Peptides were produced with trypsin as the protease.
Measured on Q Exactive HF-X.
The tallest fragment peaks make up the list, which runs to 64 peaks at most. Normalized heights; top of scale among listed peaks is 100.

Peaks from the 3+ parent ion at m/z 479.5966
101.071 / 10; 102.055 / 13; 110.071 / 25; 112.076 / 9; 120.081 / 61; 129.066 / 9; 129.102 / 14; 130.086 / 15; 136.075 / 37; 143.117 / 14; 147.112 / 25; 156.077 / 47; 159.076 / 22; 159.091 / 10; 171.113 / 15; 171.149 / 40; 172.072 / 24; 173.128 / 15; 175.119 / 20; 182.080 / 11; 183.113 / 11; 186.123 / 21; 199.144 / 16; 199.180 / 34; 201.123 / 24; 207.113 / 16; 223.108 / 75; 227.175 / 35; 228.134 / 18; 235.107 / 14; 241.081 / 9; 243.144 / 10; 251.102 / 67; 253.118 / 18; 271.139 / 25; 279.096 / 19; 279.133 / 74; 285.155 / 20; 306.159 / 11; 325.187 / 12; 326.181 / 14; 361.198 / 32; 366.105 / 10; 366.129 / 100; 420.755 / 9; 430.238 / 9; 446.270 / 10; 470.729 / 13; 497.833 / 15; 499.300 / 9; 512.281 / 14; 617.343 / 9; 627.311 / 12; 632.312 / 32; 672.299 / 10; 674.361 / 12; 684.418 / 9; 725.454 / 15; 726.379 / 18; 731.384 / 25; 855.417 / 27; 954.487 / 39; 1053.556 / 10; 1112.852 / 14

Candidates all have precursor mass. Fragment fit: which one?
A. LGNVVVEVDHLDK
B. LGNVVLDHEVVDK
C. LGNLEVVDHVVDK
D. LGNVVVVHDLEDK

Answer A: LGNVVVEVDHLDK.

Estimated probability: 0.99
Fragment ions: imm(E) = 102.055, imm(H) = 110.071, y1-H2O = 129.102, y1-NH3 = 130.086, a2 = 143.117, y1 = 147.112, b2 = 171.113, b3 = 285.155, y4 = 512.281, y5 = 627.311, y6 = 726.379, y7 = 855.417, y8 = 954.487, y9 = 1053.556